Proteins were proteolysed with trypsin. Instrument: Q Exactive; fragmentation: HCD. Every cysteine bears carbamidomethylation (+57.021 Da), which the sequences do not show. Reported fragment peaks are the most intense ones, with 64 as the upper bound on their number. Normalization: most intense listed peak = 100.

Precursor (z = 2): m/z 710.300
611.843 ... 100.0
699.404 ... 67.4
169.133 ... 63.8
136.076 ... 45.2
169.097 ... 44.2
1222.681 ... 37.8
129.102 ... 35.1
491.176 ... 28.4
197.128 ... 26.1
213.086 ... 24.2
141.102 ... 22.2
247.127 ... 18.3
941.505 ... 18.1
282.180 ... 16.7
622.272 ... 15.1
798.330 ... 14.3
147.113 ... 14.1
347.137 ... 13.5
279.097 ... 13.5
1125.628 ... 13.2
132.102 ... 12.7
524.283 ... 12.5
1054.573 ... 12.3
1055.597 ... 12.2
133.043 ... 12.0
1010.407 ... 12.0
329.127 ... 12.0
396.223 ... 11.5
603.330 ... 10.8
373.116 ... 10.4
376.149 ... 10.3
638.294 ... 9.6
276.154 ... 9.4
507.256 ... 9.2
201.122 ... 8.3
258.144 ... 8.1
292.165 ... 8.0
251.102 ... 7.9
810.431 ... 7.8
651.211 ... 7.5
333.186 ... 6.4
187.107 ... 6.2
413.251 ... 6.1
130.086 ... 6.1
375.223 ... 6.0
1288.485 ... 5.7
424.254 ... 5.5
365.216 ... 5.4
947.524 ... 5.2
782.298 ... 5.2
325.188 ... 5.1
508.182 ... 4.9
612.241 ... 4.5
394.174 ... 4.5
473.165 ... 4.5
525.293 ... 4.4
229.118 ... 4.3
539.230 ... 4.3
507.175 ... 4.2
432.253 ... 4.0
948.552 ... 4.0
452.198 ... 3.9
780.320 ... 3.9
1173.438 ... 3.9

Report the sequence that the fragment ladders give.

The precursor, m/z 710.300 with charge state 2+, has neutral mass 1418.585 Da.

y-ion ladder, read starting at the C-terminus, from H2O plus a proton (19.018):
y1 132.102: +113.084 = L/I
y2 247.127: +115.025 = D
y? 622.272: +375.145 = a gap of unknown composition
y? 782.298: +160.026 = C(+57.02)
From the final y ion to the whole peptide (MH+): 637.29 = a gap of unknown composition

b ions read from the N-terminal end; the starting point is a proton (1.007):
b2 292.165: +291.158 = a gap that could be K + Y
b3 452.198: +160.033 = C(+57.02)
b4 539.230: +87.032 = S
b5 638.294: +99.064 = V
b6 798.330: +160.036 = C(+57.02)
b8 1010.407: +212.077 = a gap that could be D + P
b10 1288.485: +278.078 = a gap that could be D + Y, or M + M(+15.99)
What remains between the final b ion and the whole peptide (MH+, less water)? 113.10 = L/I

The complement of y 247.127 lies 163.07 from b 1010.407: Y

Together the steps give [291.158 Da]CSVC[212.077 Da]YDL, with each open stretch written as its mass. I and L are not distinguished.

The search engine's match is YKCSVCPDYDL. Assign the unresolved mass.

YK accounts for the 291.158 gap (calc. 291.158).
PD accounts for the 212.077 gap (calc. 212.080).
Its calculated mass is 1418.585 Da, and the precursor gives 1418.585.

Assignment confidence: 99%
Peak labels:
m/z 132.102: y1+
m/z 133.043: C(cam) immonium
m/z 136.076: Y immonium
m/z 229.118: y2-H2O+
m/z 247.127: y2+
m/z 292.165: b2+
m/z 452.198: b3+
m/z 539.230: b4+
m/z 622.272: y5+
m/z 638.294: b5+
m/z 780.320: b6-H2O+
m/z 782.298: y6+
m/z 798.330: b6+
m/z 1010.407: b8+
m/z 1288.485: b10+